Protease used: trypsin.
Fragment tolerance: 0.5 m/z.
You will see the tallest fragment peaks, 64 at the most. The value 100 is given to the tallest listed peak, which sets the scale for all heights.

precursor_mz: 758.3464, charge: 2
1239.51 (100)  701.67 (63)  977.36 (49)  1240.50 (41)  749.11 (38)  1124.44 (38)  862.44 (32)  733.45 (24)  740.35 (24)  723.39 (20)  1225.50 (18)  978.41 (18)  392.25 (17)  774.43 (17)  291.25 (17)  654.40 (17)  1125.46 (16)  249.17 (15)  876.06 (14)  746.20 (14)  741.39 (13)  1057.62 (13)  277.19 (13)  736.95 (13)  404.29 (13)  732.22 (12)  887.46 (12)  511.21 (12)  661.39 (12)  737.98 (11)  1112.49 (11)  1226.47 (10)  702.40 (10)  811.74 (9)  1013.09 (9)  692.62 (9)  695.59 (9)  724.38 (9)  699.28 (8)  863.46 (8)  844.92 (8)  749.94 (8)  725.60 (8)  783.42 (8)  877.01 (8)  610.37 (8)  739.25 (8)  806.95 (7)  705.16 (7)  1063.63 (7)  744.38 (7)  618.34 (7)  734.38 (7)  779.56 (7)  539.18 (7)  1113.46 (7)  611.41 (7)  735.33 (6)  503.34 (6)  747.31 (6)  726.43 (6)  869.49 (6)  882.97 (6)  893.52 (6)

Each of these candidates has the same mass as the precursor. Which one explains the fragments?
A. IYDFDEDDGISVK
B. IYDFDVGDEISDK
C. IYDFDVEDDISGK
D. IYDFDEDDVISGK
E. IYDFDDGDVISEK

Answer: D, IYDFDEDDVISGK. How many b and y ions does each candidate match? 14 for A, 9 for B, 13 for C, 18 for D and 11 for E.

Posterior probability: 99%
Fragment annotation: 249.17 [a2]; 277.19 [b2]; 291.25 [y3]; 392.25 [b3]; 404.29 [y4]; 503.34 [y5]; 511.21 [a4]; 539.18 [b4]; 618.34 [y6]; 654.40 [b5]; 701.67 [y12(2+)]; 733.45 [y7]; 734.38 [y7 isotope]; 749.11 [p-18(2+)]; 783.42 [b6]; 862.44 [y8]; 863.46 [y8 isotope]; 977.36 [y9]; 978.41 [y9 isotope]; 1112.49 [b9]; 1113.46 [b9 isotope]; 1124.44 [y10]; 1125.46 [y10 isotope]; 1225.50 [b10]; 1226.47 [b10 isotope]; 1239.51 [y11]; 1240.50 [y11 isotope]